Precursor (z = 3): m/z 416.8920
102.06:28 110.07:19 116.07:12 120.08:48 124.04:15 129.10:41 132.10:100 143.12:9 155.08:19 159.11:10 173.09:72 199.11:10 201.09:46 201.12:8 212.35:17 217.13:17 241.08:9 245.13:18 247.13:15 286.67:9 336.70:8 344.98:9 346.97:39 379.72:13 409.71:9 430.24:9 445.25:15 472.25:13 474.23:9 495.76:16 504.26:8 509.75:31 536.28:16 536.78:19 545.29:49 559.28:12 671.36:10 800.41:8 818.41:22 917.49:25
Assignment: AEFRKQEEVL
Confidence in the match: strong
Alternative assignments: none in contention
Modified residues: none | Calculated mass: 1247.6510 Da | Explained intensity: 40% | Backbone bonds with an ion: 4 of 9 | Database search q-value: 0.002 | Protein: Endoribonuclease Dicer (DICER1, Q9UPY3) | Residues: 496-505 | Precursor neutral mass: 1247.654 Da | Stretches of unproven order: A1-E2, F3-R4, K5-E8
What each peak is: 132.10 [y1] | 201.09 [b2] | 504.26 [b4] | 509.75 [b8^2] | 559.28 [b9^2] | 173.09 [a2] | 102.06 [imm(E)] | 120.08 [imm(F)]

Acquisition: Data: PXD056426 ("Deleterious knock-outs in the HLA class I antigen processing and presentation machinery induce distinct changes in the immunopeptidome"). The biological source of the sample is Homo sapiens. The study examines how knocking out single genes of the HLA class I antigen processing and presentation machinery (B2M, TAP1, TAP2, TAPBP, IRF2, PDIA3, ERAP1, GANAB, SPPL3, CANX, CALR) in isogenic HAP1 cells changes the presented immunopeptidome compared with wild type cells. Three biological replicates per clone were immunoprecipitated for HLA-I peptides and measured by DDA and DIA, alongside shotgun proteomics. Sample details: strain: HAP1; material: cultured cells; extract: HLA class I immunopeptides (W6/32 immunoprecipitation). The peptides were analyzed without enzymatic digestion. Fragment spectra were generated by HCD and measured on Q Exactive HF.